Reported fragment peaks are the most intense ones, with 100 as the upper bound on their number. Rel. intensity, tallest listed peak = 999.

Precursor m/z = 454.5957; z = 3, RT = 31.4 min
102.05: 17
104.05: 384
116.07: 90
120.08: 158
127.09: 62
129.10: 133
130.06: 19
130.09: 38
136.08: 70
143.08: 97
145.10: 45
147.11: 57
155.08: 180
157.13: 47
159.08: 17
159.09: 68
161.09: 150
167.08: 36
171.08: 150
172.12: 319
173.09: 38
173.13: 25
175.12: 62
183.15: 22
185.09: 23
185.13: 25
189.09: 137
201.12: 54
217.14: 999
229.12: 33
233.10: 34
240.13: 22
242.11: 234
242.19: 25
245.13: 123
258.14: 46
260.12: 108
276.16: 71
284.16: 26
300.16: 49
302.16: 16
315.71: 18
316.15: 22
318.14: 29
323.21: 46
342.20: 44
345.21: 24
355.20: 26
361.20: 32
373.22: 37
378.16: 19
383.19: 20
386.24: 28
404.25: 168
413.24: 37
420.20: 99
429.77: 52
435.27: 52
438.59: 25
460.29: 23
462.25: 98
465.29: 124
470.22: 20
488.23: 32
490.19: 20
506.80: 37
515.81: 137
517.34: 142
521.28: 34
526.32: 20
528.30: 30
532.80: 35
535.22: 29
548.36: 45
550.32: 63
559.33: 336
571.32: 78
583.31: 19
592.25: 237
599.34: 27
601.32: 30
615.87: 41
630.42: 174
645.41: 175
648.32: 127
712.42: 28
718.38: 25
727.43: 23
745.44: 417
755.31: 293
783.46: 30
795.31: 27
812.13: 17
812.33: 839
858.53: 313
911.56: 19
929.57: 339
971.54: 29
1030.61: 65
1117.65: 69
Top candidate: MISTALDLLKEK
How sure: confident, 99%
Modifications: none
Calculated mass: 1360.7636 Da
Precursor mass error: +1.2 ppm
Explained intensity: 60%
Cleavages seen: 11 of 11
Protein: Pyruvate kinase (Amuc_0431, B2UNF7)
Protein positions: 431-442
Measured neutral mass: 1360.765 Da
Order taken from the database: none
Matched peaks:
  217.14 a2
  745.44 y6
  104.05 imm(M)
  929.57 y8
  559.33 y10^2
  858.53 y7
  242.11 internal STA-H2O
  155.08 internal TA-H2O
  630.42 y5
  404.25 y3
  161.09 internal ST-CO
  171.08 internal ST-H2O
  517.34 y4
  189.09 internal ST
  515.81 y9^2
  129.10 y1-H2O
  465.29 y8^2
  245.13 b2
  260.12 internal STA
  276.16 y2
  1117.65 y10
  1030.61 y9
  550.32 y10-H2O^2
  147.11 y1
  201.12 internal IS
  429.77 y7^2
  300.16 internal ALD
  157.13 internal AL-CO
  258.14 y2-H2O
  145.10 internal TA-CO
  342.20 internal LDL
  615.87 y11^2
  173.09 internal TA
  130.09 y1-NH3
  413.24 internal ALDL
  506.80 y9-H2O^2
  229.12 internal LD
  386.24 y3-H2O
  599.34 b11-H2O^2
  173.13 internal IS-CO
  242.19 internal LK
  185.13 internal AL
  727.43 y6-H2O
  911.56 y8-H2O
  315.71 y5^2
  102.05 imm(E)

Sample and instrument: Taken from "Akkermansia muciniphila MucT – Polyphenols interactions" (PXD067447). The sample was obtained from Akkermansia muciniphila ATCC BAA-835. The study examines how the gut bacterium Akkermansia muciniphila MucT adapts at the proteome level to dietary proanthocyanidins, with attention to iron acquisition and xenosiderophore uptake. Cultures were grown in basal medium with cranberry PACs, grape skin PACs, urolithin A or a vehicle control, in triplicate, and harvested after 12 and 21 hours. Sample details: strain: MucT (ATCC BAA-835); material: cells; medium: basal medium; treatment: vehicle control; time: 21 h. The peptides result from digestion with trypsin. MS instrument: Orbitrap Exploris 480 | fragmentation: HCD.